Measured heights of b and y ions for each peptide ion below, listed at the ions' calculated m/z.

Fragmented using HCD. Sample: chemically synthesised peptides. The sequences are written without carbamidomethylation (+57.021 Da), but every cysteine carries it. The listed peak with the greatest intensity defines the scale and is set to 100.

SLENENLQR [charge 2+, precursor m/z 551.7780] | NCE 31
{175.119, 20} (y1)
{201.123, 52} (b2)
{303.178, 22} (y2)
{330.166, 8} (b3)
{387.199, 1} (y6^2)
{416.262, 17} (y3)
{444.209, 2} (b4)
{451.720, 1} (y7^2)
{508.262, 2} (y8^2)
{530.305, 39} (y4)
{573.251, 4} (b5)
{659.347, 27} (y5)
{687.294, 1} (b6)
{773.390, 78} (y6)
{800.378, 1} (b7)
{902.433, 100} (y7)
{928.437, 1} (b8)
{1015.517, 1} (y8)

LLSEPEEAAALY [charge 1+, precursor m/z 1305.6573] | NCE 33
{182.081, 4} (y1)
{227.175, 88} (b2)
{295.165, 20} (y2)
{314.207, 42} (b3)
{366.202, 5} (y3)
{443.250, 60} (b4)
{508.277, 4} (y5)
{637.319, 20} (y6)
{669.345, 43} (b6)
{766.362, 14} (y7)
{798.388, 55} (b7)
{863.415, 100} (y8)
{869.425, 62} (b8)
{940.462, 91} (b9)
{1011.499, 79} (b10)
{1124.583, 14} (b11)

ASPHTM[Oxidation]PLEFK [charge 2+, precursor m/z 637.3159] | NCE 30
{147.113, 16} (y1)
{159.076, 7} (b2)
{294.181, 38} (y2)
{393.188, 6} (b4)
{423.224, 6} (y3)
{426.208, 2} (b8^2)
{494.236, 4} (b5)
{509.755, 21} (y8^2)
{558.281, 100} (y9^2)
{601.797, 9} (y10^2)
{633.361, 17} (y5)
{641.271, 5} (b6)
{780.396, 7} (y6)
{851.408, 4} (b8)
{881.444, 21} (y7)
{980.451, 9} (b9)
{1018.503, 10} (y8)
{1115.555, 4} (y9)
{1127.519, 3} (b10)

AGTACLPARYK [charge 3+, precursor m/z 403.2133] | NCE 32
{129.066, 7} (b2)
{147.113, 3} (y1)
{230.114, 3} (b3)
{301.151, 1} (b4)
{310.176, 2} (y2)
{317.687, 12} (y5^2)
{374.229, 2} (y6^2)
{454.245, 5} (y7^2)
{461.181, 1} (b5)
{466.277, 3} (y3)
{489.763, 4} (y8^2)
{537.314, 9} (y4)
{540.287, 1} (y9^2)
{568.798, 2} (y10^2)
{634.367, 100} (y5)
{747.451, 17} (y6)
{907.482, 10} (y7)
{978.519, 3} (y8)

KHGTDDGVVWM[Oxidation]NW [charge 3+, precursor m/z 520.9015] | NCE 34
{205.097, 47} (y1)
{212.619, 2} (b4^2)
{266.161, 19} (b2)
{319.140, 29} (y2)
{323.183, 5} (b3)
{327.646, 13} (b6^2)
{356.156, 17} (b7^2)
{405.691, 32} (b8^2)
{424.230, 5} (b4)
{455.225, 20} (b9^2)
{466.175, 9} (y3)
{539.257, 17} (b5)
{548.265, 19} (b10^2)
{621.782, 12} (b11^2)
{654.284, 16} (b6)
{678.804, 2} (b12^2)
{711.306, 81} (b7)
{810.374, 100} (b8)
{909.442, 78} (b9)
{1095.522, 12} (b10)

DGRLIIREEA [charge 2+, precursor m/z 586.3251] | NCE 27
{173.056, 1} (b2)
{219.098, 2} (y2)
{329.157, 4} (b3)
{412.759, 4} (b7^2)
{442.241, 1} (b4)
{477.280, 3} (b8^2)
{500.301, 1} (y8^2)
{504.241, 3} (y4)
{528.812, 100} (y9^2)
{541.801, 14} (b9^2)
{555.325, 2} (b5)
{617.325, 5} (y5)
{668.409, 3} (b6)
{730.409, 4} (y6)
{843.493, 7} (y7)

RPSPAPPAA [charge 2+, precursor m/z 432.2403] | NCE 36
{161.092, 1} (y2)
{219.627, 2} (b4^2)
{254.161, 4} (b2)
{255.145, 2} (b5^2)
{258.145, 10} (y3)
{303.672, 6} (b6^2)
{341.193, 2} (b3)
{352.198, 1} (b7^2)
{355.198, 13} (y4)
{387.716, 1} (b8^2)
{438.246, 1} (b4)
{509.283, 100} (b5)
{606.336, 3} (b6)
{703.389, 1} (b7)
{774.426, 1} (b8)

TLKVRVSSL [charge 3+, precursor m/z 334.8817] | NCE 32
{132.102, 100} (y1)
{215.139, 43} (b2)
{219.134, 12} (y2)
{299.705, 60} (b5^2)
{349.240, 11} (b6^2)
{392.756, 21} (b7^2)
{436.272, 8} (b8^2)
{561.336, 6} (y5)
{598.404, 14} (b5)
{660.404, 15} (y6)
{784.504, 16} (b7)
{788.499, 4} (y7)

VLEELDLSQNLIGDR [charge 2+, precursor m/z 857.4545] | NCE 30
{175.119, 62} (y1)
{213.160, 86} (b2)
{342.202, 38} (b3)
{347.167, 57} (y3)
{460.251, 26} (y4)
{471.245, 49} (b4)
{584.329, 24} (b5)
{687.378, 24} (y6)
{699.356, 26} (b6)
{815.437, 35} (y7)
{902.469, 100} (y8)
{1015.553, 47} (y9)
{1130.580, 84} (y10)
{1243.664, 41} (y11)
{1372.707, 30} (y12)
{1501.749, 32} (y13)

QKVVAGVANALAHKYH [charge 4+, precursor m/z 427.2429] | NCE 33
{156.077, 100} (y1)
{257.161, 5} (b2)
{292.651, 13} (y4^2)
{319.140, 31} (y2)
{328.169, 15} (y5^2)
{341.716, 1} (b7^2)
{342.182, 2} (y9^3)
{356.229, 17} (b3)
{375.205, 1} (y10^3)
{384.711, 18} (y6^2)
{420.230, 32} (y7^2)
{434.256, 1} (b9^2)
{447.235, 28} (y3)
{455.298, 10} (b4)
{477.251, 40} (y8^2)
{512.770, 75} (y9^2)
{526.335, 2} (b5)
{562.304, 6} (y10^2)
{583.356, 19} (b6)
{584.294, 26} (y4)
{590.815, 15} (y11^2)
{626.333, 5} (y12^2)
{655.331, 38} (y5)
{675.867, 1} (y13^2)
{682.425, 4} (b7)
{753.462, 1} (b8)
{768.415, 16} (y6)
{839.452, 9} (y7)
{953.495, 5} (y8)
{1024.532, 4} (y9)

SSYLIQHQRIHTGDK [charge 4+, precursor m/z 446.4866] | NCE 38
{147.113, 86} (y1)
{175.071, 68} (b2)
{262.140, 29} (y2)
{319.161, 61} (y3)
{338.135, 8} (b3)
{364.528, 3} (y9^3)
{407.215, 7} (y10^3)
{413.730, 5} (y7^2)
{420.209, 98} (y4)
{444.909, 10} (y11^3)
{477.759, 22} (y8^2)
{482.604, 6} (y12^3)
{546.278, 100} (b14^3)
{546.289, 100} (y9^2)
{557.268, 36} (y5)
{610.318, 51} (y10^2)
{666.860, 70} (y11^2)
{670.352, 10} (y6)
{682.365, 5} (b11^2)
{723.402, 38} (y12^2)
{826.453, 29} (y7)
{848.450, 3} (y14^2)
{954.512, 34} (y8)
{1091.570, 33} (y9)
{1219.629, 7} (y10)

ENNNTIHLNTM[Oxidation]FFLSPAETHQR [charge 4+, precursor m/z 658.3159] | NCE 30
{175.119, 5} (y1)
{244.093, 6} (b2)
{271.146, 3} (y4^2)
{303.178, 6} (y2)
{419.712, 96} (y7^2)
{440.236, 6} (y3)
{463.228, 45} (y8^2)
{519.770, 14} (y9^2)
{541.284, 22} (y4)
{593.304, 18} (y10^2)
{603.298, 4} (y15^3)
{666.838, 7} (y11^2)
{670.327, 20} (y5)
{723.328, 5} (b12^2)
{740.356, 4} (y12^2)
{741.364, 24} (y6)
{838.417, 100} (y7)
{925.449, 58} (y8)
{1038.533, 27} (y9)
{1185.601, 4} (y10)